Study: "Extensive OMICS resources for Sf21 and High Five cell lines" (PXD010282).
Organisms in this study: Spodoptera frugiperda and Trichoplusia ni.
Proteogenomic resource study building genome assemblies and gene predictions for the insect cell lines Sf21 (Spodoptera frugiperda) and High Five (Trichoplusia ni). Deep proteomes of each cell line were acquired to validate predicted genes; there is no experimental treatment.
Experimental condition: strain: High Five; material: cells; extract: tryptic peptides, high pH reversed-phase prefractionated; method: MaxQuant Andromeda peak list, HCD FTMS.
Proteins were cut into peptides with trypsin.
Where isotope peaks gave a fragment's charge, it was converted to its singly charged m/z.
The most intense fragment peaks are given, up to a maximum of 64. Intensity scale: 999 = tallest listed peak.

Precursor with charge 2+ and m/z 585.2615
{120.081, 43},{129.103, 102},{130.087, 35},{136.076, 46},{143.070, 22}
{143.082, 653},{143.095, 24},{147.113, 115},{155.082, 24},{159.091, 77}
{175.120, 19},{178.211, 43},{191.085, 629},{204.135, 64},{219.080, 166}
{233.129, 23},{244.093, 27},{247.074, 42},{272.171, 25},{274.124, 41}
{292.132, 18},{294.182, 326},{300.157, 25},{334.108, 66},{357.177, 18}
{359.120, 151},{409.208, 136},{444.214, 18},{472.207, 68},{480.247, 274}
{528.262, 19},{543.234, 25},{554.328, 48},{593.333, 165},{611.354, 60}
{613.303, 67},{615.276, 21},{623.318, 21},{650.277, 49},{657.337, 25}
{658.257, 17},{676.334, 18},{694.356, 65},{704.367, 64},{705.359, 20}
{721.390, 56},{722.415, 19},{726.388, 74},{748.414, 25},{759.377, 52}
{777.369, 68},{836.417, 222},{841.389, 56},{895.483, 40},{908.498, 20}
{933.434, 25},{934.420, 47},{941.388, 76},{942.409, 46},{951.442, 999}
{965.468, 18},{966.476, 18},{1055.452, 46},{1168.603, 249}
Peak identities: 120.081 = imm(F), 129.103 = y1-H2O, 130.087 = y1-NH3, 147.113 = y1, 191.085 = a2, 219.080 = b2, 244.093 = int(DQ), 247.074 = int(MD), 294.182 = y2, 300.157 = int(IAD), 334.108 = b3, 357.177 = int(DQI), 359.120 = int(DDQ), 409.208 = y3, 472.207 = int(DDQI), 480.247 = y4, 593.333 = y5, 704.367 = y6-NH3, 721.390 = y6, 836.417 = y7, 933.434 = y8-H2O, 934.420 = y8-NH3, 951.442 = y8
Proposed peptide: SMDDQIADFK
Estimated probability: 99%
Modified residues: none
Molecular formula: C49H76N12O19S
Calculated monoisotopic mass: 1168.5070 Da
Error: +1.2 ppm
Intensity explained: 62%
Cleavages seen: 8 of 9
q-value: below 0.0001
Precursor neutral mass: 1168.508 Da
Residues the ladder does not order: S1-M2